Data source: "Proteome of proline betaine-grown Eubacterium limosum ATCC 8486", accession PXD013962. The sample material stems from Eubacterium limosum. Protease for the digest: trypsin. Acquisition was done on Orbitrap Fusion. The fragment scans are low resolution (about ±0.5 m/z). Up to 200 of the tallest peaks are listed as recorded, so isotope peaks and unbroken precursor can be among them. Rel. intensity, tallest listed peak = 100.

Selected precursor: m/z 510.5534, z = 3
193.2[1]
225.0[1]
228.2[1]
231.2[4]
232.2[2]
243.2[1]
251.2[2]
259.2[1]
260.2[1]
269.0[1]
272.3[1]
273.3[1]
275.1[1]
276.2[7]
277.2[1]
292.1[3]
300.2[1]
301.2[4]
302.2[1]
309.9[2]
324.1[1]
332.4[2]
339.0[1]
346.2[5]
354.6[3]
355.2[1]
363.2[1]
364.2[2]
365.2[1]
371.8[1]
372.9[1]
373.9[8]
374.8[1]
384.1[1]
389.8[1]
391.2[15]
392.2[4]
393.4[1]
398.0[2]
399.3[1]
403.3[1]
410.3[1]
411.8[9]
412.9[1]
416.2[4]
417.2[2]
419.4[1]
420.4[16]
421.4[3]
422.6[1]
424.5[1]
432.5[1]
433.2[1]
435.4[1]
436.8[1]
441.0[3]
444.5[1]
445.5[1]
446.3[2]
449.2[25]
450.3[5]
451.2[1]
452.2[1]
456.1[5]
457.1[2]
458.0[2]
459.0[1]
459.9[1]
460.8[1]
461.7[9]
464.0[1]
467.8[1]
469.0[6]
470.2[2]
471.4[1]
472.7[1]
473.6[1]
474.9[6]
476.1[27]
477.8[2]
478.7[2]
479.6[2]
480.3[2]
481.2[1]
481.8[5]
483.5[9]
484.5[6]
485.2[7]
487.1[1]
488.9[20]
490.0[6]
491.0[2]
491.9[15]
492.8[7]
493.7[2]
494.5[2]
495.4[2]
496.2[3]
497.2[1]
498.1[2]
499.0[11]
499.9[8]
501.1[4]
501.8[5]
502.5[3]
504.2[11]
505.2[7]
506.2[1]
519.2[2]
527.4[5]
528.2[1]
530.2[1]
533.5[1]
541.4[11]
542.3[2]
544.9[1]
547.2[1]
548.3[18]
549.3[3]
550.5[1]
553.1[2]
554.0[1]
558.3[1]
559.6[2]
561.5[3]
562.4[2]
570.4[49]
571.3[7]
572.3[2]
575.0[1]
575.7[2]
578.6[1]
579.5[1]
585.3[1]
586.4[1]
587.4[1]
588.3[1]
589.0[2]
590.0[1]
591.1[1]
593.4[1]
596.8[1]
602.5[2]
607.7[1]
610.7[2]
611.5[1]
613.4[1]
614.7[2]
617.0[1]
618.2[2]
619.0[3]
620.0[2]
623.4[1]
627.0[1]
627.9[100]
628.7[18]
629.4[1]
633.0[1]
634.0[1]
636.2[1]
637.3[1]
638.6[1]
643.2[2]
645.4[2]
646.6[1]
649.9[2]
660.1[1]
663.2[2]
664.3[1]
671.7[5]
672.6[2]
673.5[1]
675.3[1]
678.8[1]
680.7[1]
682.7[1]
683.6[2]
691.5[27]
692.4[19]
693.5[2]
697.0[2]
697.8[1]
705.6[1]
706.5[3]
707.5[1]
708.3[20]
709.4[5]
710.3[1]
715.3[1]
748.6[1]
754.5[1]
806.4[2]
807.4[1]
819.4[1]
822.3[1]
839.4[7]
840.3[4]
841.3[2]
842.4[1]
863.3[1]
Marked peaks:
276.2  b2
391.2  b3
411.8  b6++
420.4  y7++
449.2  y4
450.3  y4 iso1
461.7  y11+++
488.9  y8++
491.9  b7++
541.4  b8++
548.3  y5
549.3  y5 iso1
570.4  y9++
627.9  y10++
708.3  y6
709.4  y6 iso1
839.4  y7
840.3  y7 iso1
Candidates: {"FKDYHMC(cam)VGC(cam)GR": 0.99}
Molecular formula: C64H96N20O18S3 | Theoretical neutral mass: 1528.6374 Da | Intensity explained: 44% | Cleavages seen: 8 of 11 | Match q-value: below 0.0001